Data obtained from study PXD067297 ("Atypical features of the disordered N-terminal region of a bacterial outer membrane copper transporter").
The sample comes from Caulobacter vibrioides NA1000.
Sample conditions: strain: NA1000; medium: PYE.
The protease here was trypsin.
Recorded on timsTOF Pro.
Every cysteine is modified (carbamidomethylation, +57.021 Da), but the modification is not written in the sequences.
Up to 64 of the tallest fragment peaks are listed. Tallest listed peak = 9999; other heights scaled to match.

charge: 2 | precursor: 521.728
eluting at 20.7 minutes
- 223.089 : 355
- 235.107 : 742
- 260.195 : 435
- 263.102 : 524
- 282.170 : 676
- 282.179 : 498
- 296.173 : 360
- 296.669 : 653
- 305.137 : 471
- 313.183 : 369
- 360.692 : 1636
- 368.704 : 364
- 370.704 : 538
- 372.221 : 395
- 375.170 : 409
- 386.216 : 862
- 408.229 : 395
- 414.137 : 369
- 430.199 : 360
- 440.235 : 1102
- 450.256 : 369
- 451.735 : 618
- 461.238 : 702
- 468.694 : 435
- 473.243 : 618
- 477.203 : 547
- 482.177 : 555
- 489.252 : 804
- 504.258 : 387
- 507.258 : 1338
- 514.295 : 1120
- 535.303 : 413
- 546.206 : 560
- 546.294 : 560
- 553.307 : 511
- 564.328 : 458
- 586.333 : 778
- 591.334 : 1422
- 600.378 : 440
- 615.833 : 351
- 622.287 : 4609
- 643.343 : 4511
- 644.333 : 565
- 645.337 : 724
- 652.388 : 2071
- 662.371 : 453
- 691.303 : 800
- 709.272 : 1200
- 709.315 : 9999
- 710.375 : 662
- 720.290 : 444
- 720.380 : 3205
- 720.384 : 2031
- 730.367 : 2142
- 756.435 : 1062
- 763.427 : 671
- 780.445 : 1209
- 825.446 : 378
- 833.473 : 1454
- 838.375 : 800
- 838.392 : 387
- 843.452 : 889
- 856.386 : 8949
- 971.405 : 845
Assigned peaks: 260.20 y2+; 507.26 y4+; 622.29 y5+; 709.32 y6+; 856.39 y7+; 971.41 y8+; 489.25 y4-H2O+; 691.30 y6-H2O+; 838.38 y7-H2O+; 477.20 y8-H2O++
Candidate sequences:
- ADFSDCSLK | firm, 99%
Mods: only the fixed ones | Elemental formula: C43H67N11O17S | Intensity explained: 39% | Source protein: Pentapeptide repeat protein (CCNA_02342, A0A0H3CBU5) | Taxon: Caulobacter vibrioides | Residues whose order the peaks leave open: C6-S7, L8-K9
Probably co-isolated: LSRPHELSPELER, charge 3, m/z 521.61; its peaks: 591.33 b5+; 720.38 b6+; 730.37 y6+; 843.45 y7+